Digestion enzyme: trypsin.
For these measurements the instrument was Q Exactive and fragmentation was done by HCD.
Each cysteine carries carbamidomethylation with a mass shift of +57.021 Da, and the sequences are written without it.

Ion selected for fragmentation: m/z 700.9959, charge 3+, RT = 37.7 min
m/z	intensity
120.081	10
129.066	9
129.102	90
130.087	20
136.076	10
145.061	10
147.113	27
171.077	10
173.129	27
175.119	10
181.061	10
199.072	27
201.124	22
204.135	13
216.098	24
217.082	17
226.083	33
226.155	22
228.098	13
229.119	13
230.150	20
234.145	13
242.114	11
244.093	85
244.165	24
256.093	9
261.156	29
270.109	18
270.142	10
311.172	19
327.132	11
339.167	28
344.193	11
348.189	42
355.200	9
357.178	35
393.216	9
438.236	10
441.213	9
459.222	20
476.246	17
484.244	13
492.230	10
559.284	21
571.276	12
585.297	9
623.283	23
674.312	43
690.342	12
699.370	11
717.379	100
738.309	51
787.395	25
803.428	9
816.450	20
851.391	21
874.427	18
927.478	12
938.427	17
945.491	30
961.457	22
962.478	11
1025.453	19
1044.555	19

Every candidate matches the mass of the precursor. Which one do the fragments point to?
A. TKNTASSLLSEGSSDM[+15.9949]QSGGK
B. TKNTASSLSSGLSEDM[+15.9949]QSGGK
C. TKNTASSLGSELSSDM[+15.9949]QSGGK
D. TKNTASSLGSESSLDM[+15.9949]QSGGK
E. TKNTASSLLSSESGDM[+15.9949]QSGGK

D (TKNTASSLGSESSLDM[+15.9949]QSGGK).

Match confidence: 99%
Matched peaks:
| m/z | ion |
|---|---|
| 147.113 | y1 |
| 204.135 | y2 |
| 261.156 | y3 |
| 348.189 | y4 |
| 476.246 | y5 |
| 623.283 | y6 |
| 738.309 | y7 |
| 851.391 | y8 |
| 938.427 | y9 |
| 1025.453 | y10 |
| 230.150 | b2 |
| 344.193 | b3 |
| 690.342 | b7 |
| 803.428 | b8 |
| 129.102 | y1-H2O |
| 130.087 | y1-NH3 |
| 459.222 | y5-NH3 |
| 559.284 | y6-CH4SO |
| 674.312 | y7-CH4SO |
| 787.395 | y8-CH4SO |
| 874.427 | y9-CH4SO |
| 961.457 | y10-CH4SO |
| 585.297 | b6-H2O |
Likely also present: ENLVEVPKEESK (2+, m/z 700.87): y2 234.145, b2 244.093, b3 357.178, y4 492.230, y6 717.379, y7 816.450, y8 945.491, y9 1044.555